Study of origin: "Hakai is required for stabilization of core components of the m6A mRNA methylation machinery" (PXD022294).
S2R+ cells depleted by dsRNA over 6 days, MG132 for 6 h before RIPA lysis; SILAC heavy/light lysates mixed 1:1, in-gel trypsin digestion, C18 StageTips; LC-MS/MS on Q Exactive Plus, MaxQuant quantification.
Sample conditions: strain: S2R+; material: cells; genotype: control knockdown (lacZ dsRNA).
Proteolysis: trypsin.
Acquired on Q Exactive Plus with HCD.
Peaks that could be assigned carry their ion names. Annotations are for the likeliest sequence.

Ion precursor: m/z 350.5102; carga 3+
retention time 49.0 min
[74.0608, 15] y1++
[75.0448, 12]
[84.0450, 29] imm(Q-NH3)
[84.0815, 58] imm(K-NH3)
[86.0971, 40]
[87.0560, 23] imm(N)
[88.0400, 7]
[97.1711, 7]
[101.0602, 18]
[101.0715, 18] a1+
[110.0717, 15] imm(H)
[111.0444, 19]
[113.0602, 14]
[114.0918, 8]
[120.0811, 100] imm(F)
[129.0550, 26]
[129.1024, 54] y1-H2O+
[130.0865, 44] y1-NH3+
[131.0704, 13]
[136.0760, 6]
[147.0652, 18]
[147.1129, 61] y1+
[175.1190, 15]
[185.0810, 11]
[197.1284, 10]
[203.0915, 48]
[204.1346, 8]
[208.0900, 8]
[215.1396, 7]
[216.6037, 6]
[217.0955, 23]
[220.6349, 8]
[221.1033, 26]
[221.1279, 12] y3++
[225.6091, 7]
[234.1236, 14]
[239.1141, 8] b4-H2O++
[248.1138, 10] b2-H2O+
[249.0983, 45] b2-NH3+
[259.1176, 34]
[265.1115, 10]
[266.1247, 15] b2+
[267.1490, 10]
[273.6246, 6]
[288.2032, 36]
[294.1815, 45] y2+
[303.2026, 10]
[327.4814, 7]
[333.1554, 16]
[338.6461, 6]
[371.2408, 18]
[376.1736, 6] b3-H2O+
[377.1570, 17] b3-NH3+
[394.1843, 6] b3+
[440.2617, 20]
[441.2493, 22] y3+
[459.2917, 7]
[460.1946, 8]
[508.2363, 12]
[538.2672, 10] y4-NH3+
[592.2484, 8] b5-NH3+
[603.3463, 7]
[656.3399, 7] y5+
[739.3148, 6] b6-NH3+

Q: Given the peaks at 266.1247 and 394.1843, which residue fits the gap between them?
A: For a gap of 128.0596, the match is glutamine (Q), with residue mass 128.0586.

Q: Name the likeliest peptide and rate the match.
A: QHQTNFFK (0.99)